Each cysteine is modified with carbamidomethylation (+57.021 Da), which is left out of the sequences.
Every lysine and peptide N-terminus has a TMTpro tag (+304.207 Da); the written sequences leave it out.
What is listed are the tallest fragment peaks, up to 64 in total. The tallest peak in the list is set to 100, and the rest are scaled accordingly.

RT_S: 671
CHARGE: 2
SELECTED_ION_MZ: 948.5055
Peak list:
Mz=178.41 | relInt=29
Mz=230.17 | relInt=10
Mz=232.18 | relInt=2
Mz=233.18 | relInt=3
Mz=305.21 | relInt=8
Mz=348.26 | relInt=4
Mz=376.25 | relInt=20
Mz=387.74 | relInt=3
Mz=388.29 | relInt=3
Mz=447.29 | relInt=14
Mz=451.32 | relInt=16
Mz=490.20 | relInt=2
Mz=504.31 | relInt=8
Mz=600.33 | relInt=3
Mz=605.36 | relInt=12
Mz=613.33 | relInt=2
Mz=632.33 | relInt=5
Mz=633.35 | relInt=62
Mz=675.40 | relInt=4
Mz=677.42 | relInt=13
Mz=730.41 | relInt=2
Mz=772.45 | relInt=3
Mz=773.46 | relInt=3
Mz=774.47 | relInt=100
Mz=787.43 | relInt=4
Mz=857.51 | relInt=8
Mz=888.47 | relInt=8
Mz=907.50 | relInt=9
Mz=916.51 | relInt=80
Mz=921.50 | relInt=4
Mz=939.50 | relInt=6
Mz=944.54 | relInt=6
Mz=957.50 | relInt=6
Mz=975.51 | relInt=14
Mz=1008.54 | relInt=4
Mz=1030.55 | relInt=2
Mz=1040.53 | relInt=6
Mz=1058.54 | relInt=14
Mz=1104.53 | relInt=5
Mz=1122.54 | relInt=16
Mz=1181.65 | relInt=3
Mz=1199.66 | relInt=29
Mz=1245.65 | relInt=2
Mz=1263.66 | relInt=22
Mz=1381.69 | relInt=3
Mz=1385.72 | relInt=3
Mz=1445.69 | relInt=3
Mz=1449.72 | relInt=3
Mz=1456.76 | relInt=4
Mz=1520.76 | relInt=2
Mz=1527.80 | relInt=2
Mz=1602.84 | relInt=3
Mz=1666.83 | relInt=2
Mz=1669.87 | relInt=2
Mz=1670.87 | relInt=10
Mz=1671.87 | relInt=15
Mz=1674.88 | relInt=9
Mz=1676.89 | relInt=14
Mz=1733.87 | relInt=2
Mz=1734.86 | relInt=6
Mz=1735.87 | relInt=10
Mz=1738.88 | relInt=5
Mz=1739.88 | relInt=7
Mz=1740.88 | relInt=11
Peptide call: AAGEPGTSM(+15.99)PPEK
Est. probability: 99%
Close rivals: none
Calculated mass: 1894.9956 Da; Mass error: +0.5 ppm; Matched intensity: 74%; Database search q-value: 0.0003; Taxon: Homo sapiens; Stretches of unproven order: P11-E12
What each peak is: 305.21 (whole tag), 348.26 (a1), 376.25 (b1), 447.29 (b2), 451.32 (y1), 490.20 (internal-PGTSM(+15.99)), 504.31 (b3), 600.33 (y9-CH4SO^2), 605.36 (a4), 632.33 (y9^2), 633.35 (b4), 677.42 (y3), 730.41 (b5), 774.47 (y4), 787.43 (b6), 857.51 (y5-CH4SO), 888.47 (b7), 916.51 (p-CH4SO^2), 921.50 (y5), 939.50 (p-H2O^2), 944.54 (y6-CH4SO), 957.50 (b8-H2O), 975.51 (b8), 1008.54 (y6), 1058.54 (b9-CH4SO), 1104.53 (b9-H2O), 1122.54 (b9), 1199.66 (y9-CH4SO), 1245.65 (y9-H2O), 1263.66 (y9), 1381.69 (b12-CH4SO), 1385.72 (y11-CH4SO), 1445.69 (b12), 1449.72 (y11), 1456.76 (y12-CH4SO), 1520.76 (y12)

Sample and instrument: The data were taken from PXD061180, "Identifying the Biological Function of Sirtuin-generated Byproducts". The sample was prepared from Homo sapiens. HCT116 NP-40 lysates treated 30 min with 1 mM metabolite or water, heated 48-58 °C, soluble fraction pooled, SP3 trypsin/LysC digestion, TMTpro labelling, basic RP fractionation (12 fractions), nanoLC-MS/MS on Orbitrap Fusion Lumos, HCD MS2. For digestion, trypsin was used. Data were collected with HCD fragmentation on Orbitrap Fusion Lumos.